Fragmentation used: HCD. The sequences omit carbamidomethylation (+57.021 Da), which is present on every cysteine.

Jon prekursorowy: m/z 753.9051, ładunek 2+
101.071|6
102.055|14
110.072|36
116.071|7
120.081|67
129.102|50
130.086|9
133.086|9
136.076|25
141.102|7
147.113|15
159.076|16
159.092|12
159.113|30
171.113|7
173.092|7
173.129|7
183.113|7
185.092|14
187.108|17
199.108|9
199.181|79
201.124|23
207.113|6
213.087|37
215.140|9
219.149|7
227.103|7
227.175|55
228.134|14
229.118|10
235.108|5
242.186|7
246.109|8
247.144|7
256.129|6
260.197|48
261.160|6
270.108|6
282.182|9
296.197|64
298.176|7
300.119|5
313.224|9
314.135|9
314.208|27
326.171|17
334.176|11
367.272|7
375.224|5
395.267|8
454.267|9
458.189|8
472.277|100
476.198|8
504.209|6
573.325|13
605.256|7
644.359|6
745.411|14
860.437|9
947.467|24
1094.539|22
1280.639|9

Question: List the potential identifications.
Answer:
* LLSVFSDTATPDIK (almost certain, 99%)

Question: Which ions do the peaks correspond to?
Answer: immonium F = 120.081; y1-H2O = 129.102; y1-NH3 = 130.086; y1 = 147.113; SV-CO internal = 159.113; TP-CO internal = 171.113; TA internal = 173.092; LS-CO internal = 173.129; LS-H2O internal = 183.113; PD-CO internal = 185.092; SV internal = 187.108; TP internal = 199.108; a2 = 199.181; LS internal = 201.124; FS-CO internal = 207.113; PD internal = 213.087; VF-CO internal = 219.149; b2 = 227.175; DI internal = 229.118; FS internal = 235.108; y2-H2O = 242.186; VF internal = 247.144; y2 = 260.197; b3-H2O = 296.197; TPD internal = 314.135; b3 = 314.208; PDI internal = 326.171; SVF internal = 334.176; y3 = 375.224; b4-H2O = 395.267; y4-H2O = 454.267; y4 = 472.277; y5 = 573.325; y6 = 644.359; y7 = 745.411; y8 = 860.437; y9 = 947.467; y10 = 1094.539; y12 = 1280.639

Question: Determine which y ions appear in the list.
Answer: y1, y2, y3, y4, y5, y6, y7, y8, y9, y10 and y12.

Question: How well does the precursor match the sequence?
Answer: From the calculated m/z, 753.9061, an error of -1.4 ppm follows.

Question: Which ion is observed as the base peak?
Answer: Ion y4 is the peak at m/z 472.277: the last 4 residues (PDIK), charge 1+.

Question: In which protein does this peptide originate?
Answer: Calcium and integrin-binding protein 1 (CIB1, Q99828), residues 94 to 107.